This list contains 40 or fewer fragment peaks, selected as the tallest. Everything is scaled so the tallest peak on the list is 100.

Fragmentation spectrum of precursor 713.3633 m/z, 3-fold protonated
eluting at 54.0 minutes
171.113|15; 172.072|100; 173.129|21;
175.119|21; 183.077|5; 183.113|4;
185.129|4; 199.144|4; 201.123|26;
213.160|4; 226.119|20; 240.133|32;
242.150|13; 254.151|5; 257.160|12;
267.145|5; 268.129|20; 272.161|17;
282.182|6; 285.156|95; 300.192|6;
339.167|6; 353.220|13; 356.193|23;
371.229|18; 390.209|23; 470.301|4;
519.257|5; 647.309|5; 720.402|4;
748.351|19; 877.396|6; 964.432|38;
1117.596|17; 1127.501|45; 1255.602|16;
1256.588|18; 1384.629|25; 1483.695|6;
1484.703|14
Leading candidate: NGIAVTVVEKYSETQESGAR - 99%
Modified residues: none | Theoretical neutral mass: 2137.0651 Da | Error: +1.4 ppm | Matched intensity: 82% | Backbone bonds with an ion: 14 of 19 | Precursor neutral mass: 2137.068 Da
Ions assigned:
internal GI	171.11
b2	172.07
internal VT-CO	173.13
y1	175.12
internal VT-H2O	183.11
internal IA	185.13
internal VV	199.14
internal VT	201.12
internal GIA	242.15
internal AVT-H2O	254.15
a3	257.16
b3-H2O	267.15
b3-NH3	268.13
internal AVT	272.16
internal VTV-H2O	282.18
b3	285.16
internal VTV	300.19
b4-NH3	339.17
b4	356.19
internal AVTV	371.23
y4	390.21
y5	519.26
y6	647.31
y7	748.35
y8	877.40
y9	964.43
y10	1127.50
y11	1255.60
y12	1384.63
y13	1483.70

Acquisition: This one is from Microbacterium sp. Sample conditions: strain: HG3. Protein cleavage by trypsin. Data acquired on Q Exactive HF.